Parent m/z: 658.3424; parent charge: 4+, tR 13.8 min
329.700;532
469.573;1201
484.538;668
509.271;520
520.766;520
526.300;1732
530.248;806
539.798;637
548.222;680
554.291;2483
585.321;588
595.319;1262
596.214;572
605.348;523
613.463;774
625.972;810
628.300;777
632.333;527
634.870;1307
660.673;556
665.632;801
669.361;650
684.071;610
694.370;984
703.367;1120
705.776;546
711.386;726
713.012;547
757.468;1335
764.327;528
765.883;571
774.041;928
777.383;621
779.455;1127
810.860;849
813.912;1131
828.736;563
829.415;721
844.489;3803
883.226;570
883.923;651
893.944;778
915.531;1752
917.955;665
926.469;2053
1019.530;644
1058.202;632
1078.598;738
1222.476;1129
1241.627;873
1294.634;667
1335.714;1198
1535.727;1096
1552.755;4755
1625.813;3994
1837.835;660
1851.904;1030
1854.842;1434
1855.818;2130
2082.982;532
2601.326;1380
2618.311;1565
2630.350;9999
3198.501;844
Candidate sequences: {"RAQPTPKPEPSFSEYASVQVQRK": "almost certain"}
Chemical formula: C116H184N34O36 | Monoisotopic mass: 2629.3612 Da | Mass error: -7.9 ppm | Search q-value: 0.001 | Measured neutral mass: 2629.340 Da
Matched peaks: 329.700 = y5++, 526.300 = a5, 539.798 = y9++, 548.222 = internal PSFSE, 554.291 = b5, 595.319 = b11++, 660.673 = y17+++, 703.367 = b13-H2O++, 757.468 = y6, 779.455 = b7, 828.736 = b22+++, 844.489 = y7, 893.944 = b16++, 915.531 = y8, 917.955 = y16-NH3++, 926.469 = y16++, 1078.598 = y9, 1294.634 = y11, 1535.727 = b14-NH3, 1552.755 = b14, 1625.813 = y14, 1851.904 = y16, 1855.818 = b17-H2O, 2082.982 = b19-H2O, 2630.350 = p

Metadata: The sample is from Rattus norvegicus. Fast-scan cyclic voltammetry at carbon microelectrodes was used to co-detect dopamine and met-enkephalin release in rat striatal slices under electrical stimulation of varying parameters. Peptides released from slices were captured on C18 microbeads and analysed by mass spectrometry to validate the enkephalin signals. Conditions of this sample: material: striatal slice releasate; extract: C18 microbead capture. These are peptides measured without any protease digest. MS used: timsTOF Pro 2.